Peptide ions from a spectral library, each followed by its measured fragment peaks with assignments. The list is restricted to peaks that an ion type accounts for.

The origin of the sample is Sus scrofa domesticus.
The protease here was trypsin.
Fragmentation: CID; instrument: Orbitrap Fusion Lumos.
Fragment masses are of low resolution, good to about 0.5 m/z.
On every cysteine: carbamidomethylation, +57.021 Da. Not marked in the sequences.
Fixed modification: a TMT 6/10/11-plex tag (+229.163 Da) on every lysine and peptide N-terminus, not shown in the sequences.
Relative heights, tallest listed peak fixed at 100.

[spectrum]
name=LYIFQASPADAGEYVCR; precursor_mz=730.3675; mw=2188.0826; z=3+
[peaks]
335.14 : 14 <y2>
434.11 : 12 <y3>
447.69 : 14 <b5^2>
483.36 : 48 <b6^2>
569.54 : 100 <y10^2>
597.12 : 16 <y4>
612.98 : 18 <y11^2>
619.27 : 20 <b3>
668.19 : 15 <b10^2>
703.68 : 34 <b11^2>
709.18 : 16 <y5-17>
712.40 : 24 <y13^2>
783.24 : 26 <y6>
878.53 : 17 <b14^2>
928.15 : 36 <b15^2>
965.56 : 22 <b6>
966.67 : 12 <b6+i>
969.22 : 15 <y8>
1052.50 : 44 <b7>
1053.52 : 28 <b7+i>
1137.44 : 41 <y10>
1138.48 : 28 <y10+i>
Confidence: 0.99